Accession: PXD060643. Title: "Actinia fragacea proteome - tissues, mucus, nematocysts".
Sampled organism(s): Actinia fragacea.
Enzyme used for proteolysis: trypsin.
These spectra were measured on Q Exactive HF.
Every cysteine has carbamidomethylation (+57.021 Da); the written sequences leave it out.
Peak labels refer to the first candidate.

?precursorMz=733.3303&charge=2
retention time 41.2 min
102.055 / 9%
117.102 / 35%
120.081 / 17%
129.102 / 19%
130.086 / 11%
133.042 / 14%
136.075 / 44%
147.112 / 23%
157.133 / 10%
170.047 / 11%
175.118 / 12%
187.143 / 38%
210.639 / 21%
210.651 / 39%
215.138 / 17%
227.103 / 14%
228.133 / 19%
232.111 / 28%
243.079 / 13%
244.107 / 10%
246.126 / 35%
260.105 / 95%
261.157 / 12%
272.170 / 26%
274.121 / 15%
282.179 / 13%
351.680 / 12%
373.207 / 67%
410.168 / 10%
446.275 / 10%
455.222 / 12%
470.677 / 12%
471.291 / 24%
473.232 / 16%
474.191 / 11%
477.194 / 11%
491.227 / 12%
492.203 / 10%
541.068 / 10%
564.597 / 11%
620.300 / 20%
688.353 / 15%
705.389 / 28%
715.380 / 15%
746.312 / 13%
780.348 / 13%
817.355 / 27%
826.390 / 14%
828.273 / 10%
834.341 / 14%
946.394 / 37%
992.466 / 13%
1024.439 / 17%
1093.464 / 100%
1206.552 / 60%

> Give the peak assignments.
102.055  immonium E
120.081  immonium F
129.102  y1-H2O
130.086  y1-NH3
133.042  immonium C(cam)
147.112  y1
232.111  a2
260.105  b2
373.207  y3
477.194  internal-FEAE
746.312  y6
817.355  y7
946.394  y8
1206.552  y10

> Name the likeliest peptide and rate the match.
VCIFEAEEDPEK, 99%

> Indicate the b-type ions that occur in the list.
b2.

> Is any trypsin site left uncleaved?
Zero.